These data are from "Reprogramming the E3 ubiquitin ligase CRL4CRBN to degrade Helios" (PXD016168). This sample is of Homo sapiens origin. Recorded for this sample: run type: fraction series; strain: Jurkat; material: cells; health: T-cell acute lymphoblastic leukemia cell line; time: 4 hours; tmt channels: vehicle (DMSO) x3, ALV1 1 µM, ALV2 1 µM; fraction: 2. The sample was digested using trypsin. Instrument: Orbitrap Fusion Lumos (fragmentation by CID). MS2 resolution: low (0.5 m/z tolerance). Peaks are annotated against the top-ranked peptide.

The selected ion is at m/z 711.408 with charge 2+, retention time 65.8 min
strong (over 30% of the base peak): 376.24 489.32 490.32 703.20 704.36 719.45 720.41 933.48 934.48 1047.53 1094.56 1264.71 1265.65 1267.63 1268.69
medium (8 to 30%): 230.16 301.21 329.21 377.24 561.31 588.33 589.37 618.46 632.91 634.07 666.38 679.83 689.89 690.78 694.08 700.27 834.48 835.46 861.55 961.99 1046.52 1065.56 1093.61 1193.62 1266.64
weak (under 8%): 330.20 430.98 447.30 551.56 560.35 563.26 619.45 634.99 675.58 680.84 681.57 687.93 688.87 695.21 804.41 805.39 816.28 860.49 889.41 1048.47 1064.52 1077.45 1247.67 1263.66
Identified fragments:
376.24 y1
489.32 y2
618.46 y3
719.45 y4
834.48 y5
933.48 y6
1093.61 y7
329.21 b1
588.33 b3
804.41 b5
1046.52 b7
301.21 a1
560.35 a3
377.24 y1 13C
Best match: (+229.16)-VC(+57.02)VDTEIK(+229.16)
Certainty: 99%
Calculated monoisotopic mass: 1420.8001 Da | Share of listed intensity explained: 25% | Backbone bonds with an ion: 7 of 7 | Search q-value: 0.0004 | Protein's organism: Homo sapiens | Precursor neutral mass: 1420.801 Da